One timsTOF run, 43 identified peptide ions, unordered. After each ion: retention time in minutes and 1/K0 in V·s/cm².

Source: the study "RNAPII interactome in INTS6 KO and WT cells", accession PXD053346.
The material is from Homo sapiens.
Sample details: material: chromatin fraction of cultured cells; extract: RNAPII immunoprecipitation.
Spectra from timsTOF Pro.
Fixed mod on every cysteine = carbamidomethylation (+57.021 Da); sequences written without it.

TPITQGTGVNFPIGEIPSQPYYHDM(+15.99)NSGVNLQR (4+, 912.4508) RT 32.8 min; 1/K0 = 1.029
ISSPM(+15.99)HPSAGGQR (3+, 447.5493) RT 6.8 min; 1/K0 = 0.721
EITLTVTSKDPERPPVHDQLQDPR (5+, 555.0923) RT 19.1 min; 1/K0 = 0.877
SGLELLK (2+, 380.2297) RT 23.0 min; 1/K0 = 0.727
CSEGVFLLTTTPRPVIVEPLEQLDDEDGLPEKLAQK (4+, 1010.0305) RT 41.5 min; 1/K0 = 1.042
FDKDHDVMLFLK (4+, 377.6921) RT 27.6 min; 1/K0 = 0.718
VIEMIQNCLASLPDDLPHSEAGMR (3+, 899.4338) RT 36.8 min; 1/K0 = 0.958
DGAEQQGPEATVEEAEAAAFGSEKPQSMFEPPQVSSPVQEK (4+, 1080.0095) RT 39.0 min; 1/K0 = 1.126
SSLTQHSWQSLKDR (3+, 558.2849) RT 14.8 min; 1/K0 = 0.835
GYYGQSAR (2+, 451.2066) RT 8.2 min; 1/K0 = 0.775
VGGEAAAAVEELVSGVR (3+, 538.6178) RT 38.8 min; 1/K0 = 0.801
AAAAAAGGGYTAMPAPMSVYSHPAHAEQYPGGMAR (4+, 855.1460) RT 24.2 min; 1/K0 = 1.021
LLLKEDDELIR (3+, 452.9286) RT 23.8 min; 1/K0 = 0.795
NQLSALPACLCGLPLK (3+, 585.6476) RT 36.4 min; 1/K0 = 0.864
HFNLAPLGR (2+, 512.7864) RT 21.2 min; 1/K0 = 0.863
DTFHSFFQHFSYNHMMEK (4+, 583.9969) RT 31.5 min; 1/K0 = 0.814
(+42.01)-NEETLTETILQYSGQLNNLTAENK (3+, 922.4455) RT 41.8 min; 1/K0 = 1.005
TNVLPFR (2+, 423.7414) RT 23.4 min; 1/K0 = 0.751
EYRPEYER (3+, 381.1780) RT 9.3 min; 1/K0 = 0.718
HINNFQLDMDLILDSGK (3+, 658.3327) RT 38.6 min; 1/K0 = 0.918
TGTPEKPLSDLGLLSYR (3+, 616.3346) RT 30.3 min; 1/K0 = 0.898
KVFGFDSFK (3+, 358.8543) RT 24.3 min; 1/K0 = 0.712
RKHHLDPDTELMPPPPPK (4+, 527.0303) RT 14.3 min; 1/K0 = 0.860
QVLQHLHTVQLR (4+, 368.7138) RT 16.2 min; 1/K0 = 0.732
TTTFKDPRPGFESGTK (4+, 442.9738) RT 13.8 min; 1/K0 = 0.767
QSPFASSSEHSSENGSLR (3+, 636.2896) RT 12.6 min; 1/K0 = 0.836
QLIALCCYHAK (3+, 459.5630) RT 20.3 min; 1/K0 = 0.781
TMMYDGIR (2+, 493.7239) RT 19.0 min; 1/K0 = 0.862
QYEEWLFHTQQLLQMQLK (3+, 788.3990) RT 41.7 min; 1/K0 = 0.905
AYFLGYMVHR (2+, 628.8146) RT 27.5 min; 1/K0 = 0.931
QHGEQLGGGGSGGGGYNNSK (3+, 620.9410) RT 7.1 min; 1/K0 = 0.802
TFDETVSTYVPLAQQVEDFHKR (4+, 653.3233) RT 32.3 min; 1/K0 = 0.876
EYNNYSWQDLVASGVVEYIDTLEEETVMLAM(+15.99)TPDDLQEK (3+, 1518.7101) RT 43.1 min; 1/K0 = 1.255
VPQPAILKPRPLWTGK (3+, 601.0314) RT 24.2 min; 1/K0 = 0.868
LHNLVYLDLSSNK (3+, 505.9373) RT 26.1 min; 1/K0 = 0.780
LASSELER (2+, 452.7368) RT 11.3 min; 1/K0 = 0.809
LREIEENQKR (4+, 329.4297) RT 6.0 min; 1/K0 = 0.668
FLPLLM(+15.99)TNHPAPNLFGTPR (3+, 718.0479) RT 35.9 min; 1/K0 = 0.870
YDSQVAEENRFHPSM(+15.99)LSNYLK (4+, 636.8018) RT 24.3 min; 1/K0 = 0.889
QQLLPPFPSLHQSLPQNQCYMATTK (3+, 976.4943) RT 32.9 min; 1/K0 = 1.044
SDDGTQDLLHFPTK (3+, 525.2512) RT 26.0 min; 1/K0 = 0.805
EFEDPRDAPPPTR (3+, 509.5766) RT 13.6 min; 1/K0 = 0.806
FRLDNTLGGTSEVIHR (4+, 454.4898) RT 22.6 min; 1/K0 = 0.782